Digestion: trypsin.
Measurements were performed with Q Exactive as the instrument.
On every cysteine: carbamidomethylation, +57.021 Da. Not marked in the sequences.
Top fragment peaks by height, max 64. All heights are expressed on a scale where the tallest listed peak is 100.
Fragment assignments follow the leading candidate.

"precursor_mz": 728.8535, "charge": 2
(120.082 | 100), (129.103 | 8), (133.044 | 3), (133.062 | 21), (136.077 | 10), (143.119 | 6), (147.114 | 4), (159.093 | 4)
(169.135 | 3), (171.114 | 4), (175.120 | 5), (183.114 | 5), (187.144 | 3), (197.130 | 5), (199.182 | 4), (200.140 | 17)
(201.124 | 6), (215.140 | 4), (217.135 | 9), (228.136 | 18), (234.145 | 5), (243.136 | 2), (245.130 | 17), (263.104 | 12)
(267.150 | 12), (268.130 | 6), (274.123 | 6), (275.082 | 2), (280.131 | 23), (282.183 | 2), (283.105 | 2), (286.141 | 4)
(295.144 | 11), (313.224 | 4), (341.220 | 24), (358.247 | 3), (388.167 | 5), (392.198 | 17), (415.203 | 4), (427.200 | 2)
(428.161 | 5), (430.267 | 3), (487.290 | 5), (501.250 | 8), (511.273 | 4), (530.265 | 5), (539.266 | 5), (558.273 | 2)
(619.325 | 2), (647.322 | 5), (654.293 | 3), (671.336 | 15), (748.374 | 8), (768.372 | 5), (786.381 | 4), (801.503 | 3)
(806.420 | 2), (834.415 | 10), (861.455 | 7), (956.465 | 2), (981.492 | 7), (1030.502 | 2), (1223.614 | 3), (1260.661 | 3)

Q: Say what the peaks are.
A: 120.082 is Imm-F; 133.044 is Imm-C(cam); 133.062 is y(1); 200.140 is a(2); 217.135 is internal PF-CO; 228.136 is b(2); 245.130 is internal PF; 263.104 is y(2)-NH3; 267.150 is internal FF-CO; 268.130 is internal PST-H2O; 274.123 is internal LC; 280.131 is y(2); 286.141 is internal PST; 295.144 is internal FF; 313.224 is a(3); 341.220 is b(3); 392.198 is internal PFF; 427.200 is y(3); 501.250 is b(4); 530.265 is internal PSTPF; 539.266 is internal PFFF; 654.293 is y(5)-NH3; 768.372 is b(7)-H2O; 786.381 is b(7); 956.465 is y(8); 1030.502 is b(9)

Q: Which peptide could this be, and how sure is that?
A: NLLCPSTPFFFN [99%]

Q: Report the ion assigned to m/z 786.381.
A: m/z: 786.381 | Ion: b(7) | Description: the first 7 residues (NLLCPST), charge 1+

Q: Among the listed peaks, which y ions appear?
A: y1, y2, y3 and y8.

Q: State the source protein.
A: UDP-arabinopyranose mutase 1 (RGP1, Q9SRT9), residues 133 to 144.

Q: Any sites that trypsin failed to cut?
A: Zero.